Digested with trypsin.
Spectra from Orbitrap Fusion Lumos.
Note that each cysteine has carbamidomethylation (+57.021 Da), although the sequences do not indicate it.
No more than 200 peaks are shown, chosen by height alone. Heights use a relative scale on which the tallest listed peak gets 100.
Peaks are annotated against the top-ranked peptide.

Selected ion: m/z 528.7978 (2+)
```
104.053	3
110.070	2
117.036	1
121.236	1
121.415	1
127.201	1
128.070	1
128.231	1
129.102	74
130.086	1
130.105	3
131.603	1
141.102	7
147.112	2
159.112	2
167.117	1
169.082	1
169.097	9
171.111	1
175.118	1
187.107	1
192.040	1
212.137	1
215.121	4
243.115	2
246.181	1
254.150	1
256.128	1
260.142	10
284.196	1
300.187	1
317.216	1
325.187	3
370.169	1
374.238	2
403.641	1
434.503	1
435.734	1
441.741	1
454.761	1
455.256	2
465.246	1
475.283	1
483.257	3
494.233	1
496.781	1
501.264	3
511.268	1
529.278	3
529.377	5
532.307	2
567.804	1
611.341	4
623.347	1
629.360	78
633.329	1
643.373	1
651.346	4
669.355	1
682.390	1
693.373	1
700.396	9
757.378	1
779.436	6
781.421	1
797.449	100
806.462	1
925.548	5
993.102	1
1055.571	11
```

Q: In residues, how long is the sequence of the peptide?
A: A total of 11 residues.

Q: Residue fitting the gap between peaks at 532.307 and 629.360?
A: The interval measures 97.053 and matches proline (P), residue mass 97.053.

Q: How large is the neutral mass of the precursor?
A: It comes to 1055.581 Da, via (m/z − 1.00728) × 2.

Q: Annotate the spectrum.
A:
y9: 797.45
y7: 629.36
y1-H2O: 129.10
b2: 260.14
int(PA): 169.10
y8: 700.40
int(PA-CO): 141.10
y9-H2O: 779.44
y10: 925.55
imm M: 104.05
int(PGTGGL): 483.26
y1-H2O 13C: 130.11
b2-NH3: 243.12
y6: 532.31
y4: 374.24
y1: 147.11
y5: 475.28
y8-H2O: 682.39
int(PGTGG): 370.17
y1-NH3: 130.09
y3: 317.22
int(PGT): 256.13
y10-NH3(2+): 454.76
int(GL): 171.11

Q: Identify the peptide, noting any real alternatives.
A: MKPAPGTGGLK 99%

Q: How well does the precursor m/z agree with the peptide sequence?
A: Calculation gives m/z 528.7972, hence an error of +1.2 ppm.